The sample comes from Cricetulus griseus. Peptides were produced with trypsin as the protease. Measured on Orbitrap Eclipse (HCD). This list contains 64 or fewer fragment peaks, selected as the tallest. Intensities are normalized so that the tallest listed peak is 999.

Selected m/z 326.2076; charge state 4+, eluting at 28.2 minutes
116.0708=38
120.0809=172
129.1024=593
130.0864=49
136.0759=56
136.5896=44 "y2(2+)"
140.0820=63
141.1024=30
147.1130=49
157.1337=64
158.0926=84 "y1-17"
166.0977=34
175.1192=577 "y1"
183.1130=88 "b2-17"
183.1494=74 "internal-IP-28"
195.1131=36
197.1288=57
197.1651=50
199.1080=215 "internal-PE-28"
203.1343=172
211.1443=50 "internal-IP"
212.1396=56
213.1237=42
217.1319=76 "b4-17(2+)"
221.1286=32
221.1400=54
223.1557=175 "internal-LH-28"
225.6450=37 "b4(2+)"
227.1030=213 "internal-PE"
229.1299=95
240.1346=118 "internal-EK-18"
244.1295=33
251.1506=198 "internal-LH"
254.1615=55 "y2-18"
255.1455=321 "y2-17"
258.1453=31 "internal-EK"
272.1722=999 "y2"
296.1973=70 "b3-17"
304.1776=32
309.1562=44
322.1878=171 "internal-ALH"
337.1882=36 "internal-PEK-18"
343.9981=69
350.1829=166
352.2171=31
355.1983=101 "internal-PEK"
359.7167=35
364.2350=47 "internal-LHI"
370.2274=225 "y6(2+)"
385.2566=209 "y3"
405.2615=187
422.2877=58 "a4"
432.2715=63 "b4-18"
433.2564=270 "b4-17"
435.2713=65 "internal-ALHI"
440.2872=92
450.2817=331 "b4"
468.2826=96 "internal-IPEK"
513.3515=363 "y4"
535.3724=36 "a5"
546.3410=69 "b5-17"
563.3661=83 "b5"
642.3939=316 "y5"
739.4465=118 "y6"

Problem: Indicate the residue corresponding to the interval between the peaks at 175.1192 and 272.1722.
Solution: The two peaks differ by 97.0530; this matches proline (P), residue mass 97.0528.

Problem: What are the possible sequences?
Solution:
* KALHIPEKLPR (high)

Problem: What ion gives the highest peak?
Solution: That's y2 at m/z 272.1722, in other words the last 2 residues (PR), charge 1+.